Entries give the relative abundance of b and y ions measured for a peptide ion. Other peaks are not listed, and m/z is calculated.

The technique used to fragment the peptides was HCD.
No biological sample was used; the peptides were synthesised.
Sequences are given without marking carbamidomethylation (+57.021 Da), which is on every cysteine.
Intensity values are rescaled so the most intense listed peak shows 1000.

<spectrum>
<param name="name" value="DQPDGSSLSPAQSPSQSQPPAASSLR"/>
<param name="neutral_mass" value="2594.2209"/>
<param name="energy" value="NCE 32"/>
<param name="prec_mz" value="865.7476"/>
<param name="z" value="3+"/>
<MZ>175.119 244.093 288.203 351.201 375.235 399.727 456.173 462.267 533.304 600.226 663.344 687.258 701.394 706.860 798.447 800.342 854.934 887.374 926.505 984.427 1013.537 1055.464 1070.535 1141.596 1176.575 1228.628 1325.681 1454.639 1540.771</MZ>
<abundance>456 136 44 190 48 387 11 78 154 23 193 52 240 69 1000 113 215 22 56 65 280 63 26 20 109 19 120 19 23</abundance>
<ion>"y1" "b2" "y2" "y7(2+)" "y3" "y8(2+)" "b4" "y4" "y5" "b6" "y13(2+)" "b7" "y7" "y14(2+)" "y8" "b8" "y17(2+)" "b9" "y9" "b10" "y10" "b11" "y22(2+)" "y11" "y24(2+)" "y12" "y13" "b15" "y15"</ion>
</spectrum>

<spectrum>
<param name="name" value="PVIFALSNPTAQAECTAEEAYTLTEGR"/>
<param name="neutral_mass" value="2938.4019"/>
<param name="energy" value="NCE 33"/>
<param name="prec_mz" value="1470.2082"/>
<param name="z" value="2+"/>
<MZ>175.119 197.128 232.140 310.213 361.183 457.281 462.231 528.318 575.315 641.402 676.362 839.426 910.463 1039.505 1168.548 1239.585 1500.663 1700.743 1828.802</MZ>
<abundance>293 1000 280 721 127 309 348 773 171 430 306 383 289 130 128 224 196 215 148</abundance>
<ion>"y1" "b2" "y2" "b3" "y3" "b4" "y4" "b5" "y5" "b6" "y6" "y7" "y8" "y9" "y10" "y11" "y13" "y15" "y16"</ion>
</spectrum>

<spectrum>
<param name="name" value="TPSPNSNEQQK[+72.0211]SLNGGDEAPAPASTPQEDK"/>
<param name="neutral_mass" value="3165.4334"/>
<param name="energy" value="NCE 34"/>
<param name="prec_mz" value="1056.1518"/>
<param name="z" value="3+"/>
<MZ>147.113 486.735 616.294 717.341 875.411 972.463 1083.470 1140.553 1283.586</MZ>
<abundance>105 271 1000 114 181 689 200 746 146</abundance>
<ion>"y1" "y9(2+)" "y5" "y6" "y8" "y9" "b10" "y11" "b11"</ion>
</spectrum>

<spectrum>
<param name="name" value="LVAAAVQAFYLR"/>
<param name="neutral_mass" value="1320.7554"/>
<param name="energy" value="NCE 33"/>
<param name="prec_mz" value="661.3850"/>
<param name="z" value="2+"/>
<MZ>175.119 213.160 284.197 288.203 355.234 426.271 451.266 598.335 669.372 797.430 896.499 967.536 1038.573 1109.610 1208.679</MZ>
<abundance>165 485 219 31 84 72 94 143 242 498 495 483 423 1000 57</abundance>
<ion>"y1" "b2" "b3" "y2" "b4" "b5" "y3" "y4" "y5" "y6" "y7" "y8" "y9" "y10" "y11"</ion>
</spectrum>

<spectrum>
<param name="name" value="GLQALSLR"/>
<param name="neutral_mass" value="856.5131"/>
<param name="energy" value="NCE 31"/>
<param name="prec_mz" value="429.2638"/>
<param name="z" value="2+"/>
<MZ>171.113 175.119 244.663 280.182 288.203 299.171 344.211 370.208 375.235 400.753 483.293 488.319 559.356 570.325 687.415</MZ>
<abundance>441 256 57 2 131 219 28 103 521 2 14 533 1000 9 770</abundance>
<ion>"b2" "y1" "y4(2+)" "y5(2+)" "y2" "b3" "y6(2+)" "b4" "y3" "y7(2+)" "b5" "y4" "y5" "b6" "y6"</ion>
</spectrum>

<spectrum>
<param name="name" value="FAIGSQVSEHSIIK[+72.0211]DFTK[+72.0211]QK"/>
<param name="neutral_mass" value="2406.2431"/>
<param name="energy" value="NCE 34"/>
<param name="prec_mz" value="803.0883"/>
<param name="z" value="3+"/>
<MZ>147.113 219.113 275.171 332.197 389.218 475.287 476.250 519.777 576.335 703.377 723.404 744.906 785.417 838.430 852.944 902.478 966.507 966.989 1010.023 1038.534 1038.547 1095.076 1130.595 1131.076 1151.631 1256.627 1264.715 1351.747 1488.806 1617.848 1704.880</MZ>
<abundance>97 739 127 46 34 179 52 42 179 25 225 67 26 337 84 94 30 30 101 1000 1000 189 45 75 332 30 124 250 112 30 108</abundance>
<ion>"y1" "b2" "y2" "b3" "b4" "y3" "b5" "y7(2+)" "y4" "b7" "y5" "y11(2+)" "b14(2+)" "y6" "y13(2+)" "y14(2+)" "y15(2+)" "b17(2+)" "y16(2+)" "y17(2+)" "y7" "y18(2+)" "y19(2+)" "b19(2+)" "y8" "b12" "y9" "y10" "y11" "y12" "y13"</ion>
</spectrum>

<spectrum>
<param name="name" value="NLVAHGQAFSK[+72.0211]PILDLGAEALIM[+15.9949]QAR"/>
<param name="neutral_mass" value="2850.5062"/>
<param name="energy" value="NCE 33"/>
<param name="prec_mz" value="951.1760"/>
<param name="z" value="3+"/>
<MZ>175.119 228.134 246.156 261.129 327.203 374.213 374.215 521.250 535.299 592.320 634.334 661.846 720.379 747.418 791.416 818.455 938.484 947.498 1017.536 1018.535 1025.516 1075.556 1188.641 1225.632 1239.657 1303.667 1303.686 1416.752 1435.769</MZ>
<abundance>543 753 141 134 198 209 209 166 160 143 260 159 203 212 428 327 345 324 1000 457 264 773 260 778 255 258 258 169 177</abundance>
<ion>"y1" "b2" "y2" "y4(2+)" "b3" "y6(2+)" "y3" "y4" "b5" "b6" "y5" "b12(2+)" "b7" "y6" "b8" "y7" "b9" "y8" "b19(2+)" "y9" "b10" "y10" "y11" "b11" "b23(2+)" "y12" "b24(2+)" "y13" "b13"</ion>
</spectrum>